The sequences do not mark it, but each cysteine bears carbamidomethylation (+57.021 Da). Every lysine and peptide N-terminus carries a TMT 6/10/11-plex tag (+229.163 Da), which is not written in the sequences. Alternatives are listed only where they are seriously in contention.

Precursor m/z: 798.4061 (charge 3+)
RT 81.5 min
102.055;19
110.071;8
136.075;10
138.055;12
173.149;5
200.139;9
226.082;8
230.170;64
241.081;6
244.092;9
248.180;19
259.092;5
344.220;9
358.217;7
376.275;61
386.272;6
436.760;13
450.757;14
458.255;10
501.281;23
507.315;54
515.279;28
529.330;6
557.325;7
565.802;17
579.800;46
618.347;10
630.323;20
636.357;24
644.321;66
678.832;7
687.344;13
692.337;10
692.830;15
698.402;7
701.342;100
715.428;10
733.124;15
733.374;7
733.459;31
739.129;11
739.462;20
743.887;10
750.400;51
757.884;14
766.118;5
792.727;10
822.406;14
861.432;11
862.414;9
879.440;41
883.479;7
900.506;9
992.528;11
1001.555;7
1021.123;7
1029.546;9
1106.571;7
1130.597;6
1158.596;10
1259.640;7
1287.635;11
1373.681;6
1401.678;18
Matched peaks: 376.275 y(1) +K, 507.315 y(2) +M, 636.357 y(3) +E, 750.400 y(4) +N, 879.440 y(5) +E, 992.528 y(6) +L, 1106.571 y(7) +N, 386.272 b(1) +R, 715.428 b(4) +LSE, 358.217 b(4)^2+, 900.506 b(6) +GQ, 450.757 b(6)^2+, 1029.546 b(7) +E, 515.279 b(7)^2+, 1158.596 b(8) +E, 579.800 b(8)^2+, 1287.635 b(9) +E, 644.321 b(9)^2+, 1401.678 b(10) +N, 701.342 b(10)^2+, 757.884 b(11)^2+ +L, 822.406 b(12)^2+ +E, 618.347 y(3)-18, 733.374 y(4)-17, 861.432 y(5)-18, 862.414 y(5)-17, 698.402 b(4)-17, 883.479 b(6)-17, 692.337 b(10)-18^2+, 692.830 b(10)-17^2+, 1001.555 a(7), 1130.597 a(8), 1259.640 a(9), 1373.681 a(10), 792.727 precursor-17^3+, 226.082 int. EN-18, 241.081 int. EE-18, 244.092 int. EN, 259.092 int. EE, 102.055 Imm-E, 230.170 whole tag
ID: RLSEGQEEENLENEMK
Est. probability: 0.99
Not ruled out: none
Modified residues: only the fixed ones | Molecular formula: C93[13C]8H167N25[15N]2O37S | Calculated monoisotopic mass: 2392.1946 Da | Precursor mass error: +0.8 ppm | Bond coverage: 12 of 15 | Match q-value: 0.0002 | Protein: Rab GTPase-binding effector protein 1 (Rabep1, O35551) | Stretches of unproven order: L2-E4, G5-Q6

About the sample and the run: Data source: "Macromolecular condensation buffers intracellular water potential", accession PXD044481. Sample origin: Mus musculus. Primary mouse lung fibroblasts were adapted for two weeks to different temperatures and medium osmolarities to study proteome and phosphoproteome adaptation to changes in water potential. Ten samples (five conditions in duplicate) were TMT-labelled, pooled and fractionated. Sample details: material: primary lung fibroblasts; tmt channels: control, hypoosmotic, hyperosmotic, low temperature, high temperature (duplicates) mixed in one run. Digest: trypsin. Spectra from Q Exactive, fragmentation method HCD.